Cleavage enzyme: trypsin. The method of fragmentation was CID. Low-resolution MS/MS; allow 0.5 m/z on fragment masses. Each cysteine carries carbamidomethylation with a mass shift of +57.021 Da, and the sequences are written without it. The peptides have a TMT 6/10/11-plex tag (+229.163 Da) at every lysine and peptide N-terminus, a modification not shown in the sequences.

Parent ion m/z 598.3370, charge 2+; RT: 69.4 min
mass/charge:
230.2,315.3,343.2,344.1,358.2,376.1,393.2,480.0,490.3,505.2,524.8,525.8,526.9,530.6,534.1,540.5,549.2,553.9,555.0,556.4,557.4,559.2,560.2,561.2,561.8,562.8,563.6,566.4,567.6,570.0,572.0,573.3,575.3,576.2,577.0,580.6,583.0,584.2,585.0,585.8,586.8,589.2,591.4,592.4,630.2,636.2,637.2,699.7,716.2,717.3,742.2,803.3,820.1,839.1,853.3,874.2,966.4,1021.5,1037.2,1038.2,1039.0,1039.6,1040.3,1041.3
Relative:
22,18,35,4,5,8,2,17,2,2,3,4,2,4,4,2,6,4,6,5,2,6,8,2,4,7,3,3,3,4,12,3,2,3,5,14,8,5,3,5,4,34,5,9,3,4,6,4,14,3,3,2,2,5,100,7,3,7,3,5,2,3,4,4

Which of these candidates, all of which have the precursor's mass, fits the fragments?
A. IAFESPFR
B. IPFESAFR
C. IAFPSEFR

Answer B: IPFESAFR. b and y ions matched to peaks: 5 for A, 8 for B and 5 for C.

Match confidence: probable
Fragment matches: 315.3 -> a1; 343.2 -> b1; 376.1 -> y3-NH3; 393.2 -> y3; 480.0 -> y4; 559.2 -> a3; 589.2 -> p-H2O²⁺; 716.2 -> b4; 717.3 -> b4 M+1; 803.3 -> b5; 853.3 -> y7; 874.2 -> b6; 1021.5 -> b7